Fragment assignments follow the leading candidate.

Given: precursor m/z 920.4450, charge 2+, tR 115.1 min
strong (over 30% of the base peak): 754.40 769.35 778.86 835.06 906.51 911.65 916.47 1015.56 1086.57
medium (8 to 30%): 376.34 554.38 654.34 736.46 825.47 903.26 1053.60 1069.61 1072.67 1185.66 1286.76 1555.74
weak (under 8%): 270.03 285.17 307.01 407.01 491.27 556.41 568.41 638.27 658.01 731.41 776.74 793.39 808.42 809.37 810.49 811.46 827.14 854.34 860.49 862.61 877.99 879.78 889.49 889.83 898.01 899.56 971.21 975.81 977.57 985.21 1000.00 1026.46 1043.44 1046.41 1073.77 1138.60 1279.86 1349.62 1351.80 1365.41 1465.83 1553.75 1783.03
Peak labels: {"b3": 285.17, "y3": 376.34, "y4": 491.27, "b6": 554.38, "b7-NH3": 638.27, "y5": 654.34, "b8-H2O": 736.46, "b8": 754.40, "y6": 769.35, "b9-NH3": 808.42, "b9": 825.47, "y7-NH3": 899.56, "b10-H2O": 906.51, "prec-H2O^2+": 911.65, "y7": 916.47, "y8": 1015.56, "b11-H2O": 1053.60, "y9-NH3": 1069.61, "y9": 1086.57, "y10": 1185.66, "y11": 1286.76, "b13": 1349.62, "y14": 1555.74, "y16": 1783.03}
Call: GINPGDTVAVFDYDSNR, probability 0.99
Modifications: none; Calculated monoisotopic mass: 1838.8435 Da; Precursor error: +17.4 ppm; Bond coverage: 11 of 16; Protein match: AMP binding domains-containing protein (dnm_036470, A0A975GNC0); Observed mass: 1838.875 Da; Stretches of unproven order: I2-N3, P4-D6, S15-R17

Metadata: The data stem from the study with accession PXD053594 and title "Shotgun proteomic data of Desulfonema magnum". Source species: Desulfonema magnum str. Montpellier. Recorded for this sample: material: cells; medium: butyrate; extract: whole-cell lysate, in-solution tryptic digest (shotgun). Cleaved with trypsin. The instrument was Bruker Daltonics amaZon series. The fragment scans are low resolution (about ±0.5 m/z).